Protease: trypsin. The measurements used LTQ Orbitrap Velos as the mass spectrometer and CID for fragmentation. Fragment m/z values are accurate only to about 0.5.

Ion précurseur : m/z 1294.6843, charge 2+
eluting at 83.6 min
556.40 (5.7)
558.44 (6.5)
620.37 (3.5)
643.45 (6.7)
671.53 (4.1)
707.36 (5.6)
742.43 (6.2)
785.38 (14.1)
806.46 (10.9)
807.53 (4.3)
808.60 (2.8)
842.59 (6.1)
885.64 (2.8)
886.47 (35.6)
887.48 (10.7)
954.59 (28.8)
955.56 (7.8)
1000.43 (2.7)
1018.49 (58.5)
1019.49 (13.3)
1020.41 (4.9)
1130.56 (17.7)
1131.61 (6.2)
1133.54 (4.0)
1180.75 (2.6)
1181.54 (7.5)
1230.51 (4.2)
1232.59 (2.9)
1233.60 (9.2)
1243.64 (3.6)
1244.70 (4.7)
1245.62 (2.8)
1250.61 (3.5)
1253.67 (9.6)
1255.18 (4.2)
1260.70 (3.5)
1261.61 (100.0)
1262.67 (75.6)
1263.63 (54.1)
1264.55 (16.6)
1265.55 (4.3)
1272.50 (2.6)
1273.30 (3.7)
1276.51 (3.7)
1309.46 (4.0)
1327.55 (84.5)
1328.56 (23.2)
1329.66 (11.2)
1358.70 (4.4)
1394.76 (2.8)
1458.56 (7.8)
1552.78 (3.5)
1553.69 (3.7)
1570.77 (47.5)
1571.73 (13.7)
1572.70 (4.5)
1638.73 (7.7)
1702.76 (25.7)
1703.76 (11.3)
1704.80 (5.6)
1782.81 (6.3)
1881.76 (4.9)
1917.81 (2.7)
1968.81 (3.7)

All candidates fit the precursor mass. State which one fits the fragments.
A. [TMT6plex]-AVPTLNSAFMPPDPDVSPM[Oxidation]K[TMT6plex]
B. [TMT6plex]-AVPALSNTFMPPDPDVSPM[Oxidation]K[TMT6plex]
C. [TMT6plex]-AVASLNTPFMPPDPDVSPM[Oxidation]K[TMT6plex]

Which one? C, [TMT6plex]-AVASLNTPFMPPDPDVSPM[Oxidation]K[TMT6plex]. Ion matches (b and y): 15 for A, 16 for B and 21 for C.

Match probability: 0.99
Interpreted peaks:
m/z 620.37: y3+
m/z 643.45: a5+
m/z 707.36: y4+
m/z 785.38: b6+
m/z 806.46: y5+
m/z 807.53: y5+ isotope
m/z 886.47: b7+
m/z 887.48: b7+ isotope
m/z 1000.43: y7-H2O+
m/z 1018.49: y7+
m/z 1019.49: y7+ isotope
m/z 1130.56: b9+
m/z 1131.61: b9+ isotope
m/z 1133.54: y8+
m/z 1230.51: y9+
m/z 1233.60: a10+
m/z 1243.64: b10-H2O+
m/z 1244.70: b10-NH3+
m/z 1245.62: b10-NH3+ isotope
m/z 1261.61: b10+
m/z 1262.67: b10+ isotope
m/z 1327.55: y10+
m/z 1328.56: y10+ isotope
m/z 1358.70: b11+
m/z 1458.56: y11+
m/z 1552.78: b13-H2O+
m/z 1553.69: b13-NH3+
m/z 1570.77: b13+
m/z 1571.73: b13+ isotope
m/z 1702.76: y13+
m/z 1703.76: y13+ isotope
m/z 1782.81: b15+
m/z 1881.76: b16+
m/z 1917.81: y15+
m/z 1968.81: b17+